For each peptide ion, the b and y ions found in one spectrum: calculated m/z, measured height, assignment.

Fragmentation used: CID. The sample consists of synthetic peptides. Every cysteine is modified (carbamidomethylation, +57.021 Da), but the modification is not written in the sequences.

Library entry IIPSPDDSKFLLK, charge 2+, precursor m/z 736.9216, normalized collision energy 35
<peaks>
  531.7951 8 y(9)^2+
  623.8375 100 y(11)^2+
  680.3796 1 y(12)^2+
  1062.5830 5 y(9)
  1100.5623 1 b(10)
  1246.6677 12 y(11)
</peaks>

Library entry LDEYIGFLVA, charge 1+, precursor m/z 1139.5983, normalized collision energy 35
<peaks>
  521.2242 2 b(4)
  619.3813 2 y(6)
  634.3083 2 b(5)
  691.3297 3 b(6)
  838.3981 19 b(7)
  951.4822 43 b(8)
  1050.5507 100 b(9)
</peaks>

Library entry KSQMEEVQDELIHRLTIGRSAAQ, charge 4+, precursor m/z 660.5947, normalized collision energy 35
<peaks>
  216.1343 1 b(2)
  344.1928 2 b(3)
  358.2122 2 y(10)^3+
  403.8985 2 y(11)^3+
  416.6971 9 b(7)^2+
  441.5932 3 y(12)^3+
  475.2333 3 b(4)
  479.2879 5 y(13)^3+
  480.7264 1 b(8)^2+
  522.3021 7 y(14)^3+
  523.2522 1 b(13)^3+
  532.2838 2 y(5)
  536.8147 13 y(10)^2+
  538.2399 5 b(9)^2+
  560.6444 8 y(15)^3+
  575.2859 10 b(14)^3+
  589.3052 14 y(6)
  602.7612 4 b(10)^2+
  603.3306 11 y(16)^3+
  604.2759 13 b(5)
  605.3442 34 y(11)^2+
  612.9806 9 b(15)^3+
  636.3535 6 y(17)^3+
  646.6631 10 b(16)^3+
  679.3676 3 y(18)^3+
  684.3578 2 b(17)^3+
  702.3893 11 y(7)
  703.3650 5 b(18)^3+
  715.8452 7 b(12)^2+
  718.4282 43 y(13)^2+
  722.3818 2 y(19)^3+
  733.3185 22 b(6)
  766.0620 7 y(20)^3+
  782.9495 32 y(14)^2+
  784.3747 9 b(13)^2+
  803.4370 22 y(8)
  808.0884 3 b(21)^3+
  808.7482 5 y(21)^3+
  832.3869 100 b(7)
  837.7589 53 y(22)^3+
  840.4630 81 y(15)^2+
  904.4923 31 y(16)^2+
  916.5211 4 y(9)
  918.9673 2 b(15)^2+
  954.0265 6 y(17)^2+
  960.4455 6 b(8)
  969.4911 1 b(16)^2+
  1018.5478 4 y(18)^2+
  1075.4724 7 b(9)
  1083.0691 4 y(19)^2+
  1148.5894 8 y(20)^2+
  1204.5150 4 b(10)
  1317.5991 2 b(11)
</peaks>

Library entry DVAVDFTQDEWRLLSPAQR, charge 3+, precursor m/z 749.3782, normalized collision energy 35
<peaks>
  215.1026 2 b(2)
  286.1397 11 b(3)
  385.2082 9 b(4)
  471.2674 28 y(4)
  500.2351 2 b(5)
  558.2994 52 y(5)
  563.8276 8 y(9)^2+
  628.3489 4 y(10)^2+
  647.3035 6 b(6)
  671.3835 12 y(6)
  685.8624 6 y(11)^2+
  731.8335 29 b(12)^2+
  784.4676 4 y(7)
  788.3755 35 b(13)^2+
  800.4155 20 y(13)^2+
  844.9175 41 b(14)^2+
  873.9497 19 y(14)^2+
  876.4098 2 b(8)
  888.4336 32 b(15)^2+
  931.4632 100 y(15)^2+
  936.9600 2 b(16)^2+
  940.5687 2 y(8)
  972.4785 4 b(17)^2+
  980.9974 42 y(16)^2+
  1016.5160 57 y(17)^2+
  1036.5078 2 b(18)^2+
  1120.4794 2 b(10)
  1306.5586 2 b(11)
</peaks>

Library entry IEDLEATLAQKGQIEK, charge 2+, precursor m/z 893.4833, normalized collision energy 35
<peaks>
  276.1554 5 y(2)
  358.1609 27 b(3)
  389.2395 14 y(3)
  451.2587 2 y(8)^2+
  471.2449 7 b(4)
  507.8008 2 y(9)^2+
  517.2980 7 y(4)
  558.3246 8 y(10)^2+
  574.3195 66 y(5)
  593.8431 13 y(11)^2+
  600.2875 14 b(5)
  606.8271 3 b(11)^2+
  635.3379 3 b(12)^2+
  658.3644 16 y(12)^2+
  671.3246 12 b(6)
  699.3672 9 b(13)^2+
  702.4145 52 y(6)
  714.9065 79 y(13)^2+
  755.9092 32 b(14)^2+
  772.3723 100 b(7)
  820.4305 9 b(15)^2+
  830.4730 39 y(7)
  836.9412 26 y(15)^2+
  885.4564 15 b(8)
  901.5101 75 y(8)
  956.4935 14 b(9)
  1014.5942 72 y(9)
  1084.5521 9 b(10)
  1115.6418 91 y(10)
  1186.6790 88 y(11)
  1212.6471 7 b(11)
  1269.6685 8 b(12)
  1315.7216 38 y(12)
  1397.7271 24 b(13)
  1428.8057 3 y(13)
  1510.8112 22 b(14)
  1543.8326 4 y(14)
  1639.8538 16 b(15)
</peaks>

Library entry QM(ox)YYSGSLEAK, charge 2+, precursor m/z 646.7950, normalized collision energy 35
<peaks>
  218.1499 11 y(2)
  347.1925 5 y(3)
  460.2766 11 y(4)
  509.2480 5 y(9)^2+
  547.3086 11 y(5)
  604.3301 53 y(6)
  691.3621 100 y(7)
  854.4254 37 y(8)
  1017.4888 37 y(9)
</peaks>

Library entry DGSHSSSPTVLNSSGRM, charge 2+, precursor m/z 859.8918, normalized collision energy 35
<peaks>
  363.1809 3 y(3)
  397.1466 8 b(4)
  450.2129 7 y(4)
  484.1786 17 b(5)
  534.7515 5 b(11)^2+
  537.2449 12 y(5)
  571.2107 9 b(6)
  574.7900 1 y(11)^2+
  635.2889 1 b(13)^2+
  651.2879 27 y(6)
  658.2427 22 b(7)
  661.8221 1 y(13)^2+
  678.8049 1 b(14)^2+
  707.3157 1 b(15)^2+
  730.3516 39 y(14)^2+
  755.2955 2 b(8)
  764.3719 54 y(7)
  773.8676 10 y(15)^2+
  785.3662 18 b(16)^2+
  802.3783 100 y(16)^2+
  863.4404 1 y(8)
  955.4116 17 b(10)
  964.4880 4 y(9)
  1061.5408 91 y(10)
  1068.4956 21 b(11)
  1148.5729 36 y(11)
  1182.5386 8 b(12)
  1235.6049 40 y(12)
  1269.5706 3 b(13)
  1322.6368 36 y(13)
  1356.6027 2 b(14)
</peaks>

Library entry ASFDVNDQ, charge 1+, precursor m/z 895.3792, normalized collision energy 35
<peaks>
  376.1463 21 y(3)
  421.1718 8 b(4)
  475.2147 13 y(4)
  520.2402 42 b(5)
  590.2416 12 y(5)
  634.2831 28 b(6)
  737.3101 27 y(6)
  749.3101 100 b(7)
  824.3421 4 y(7)
</peaks>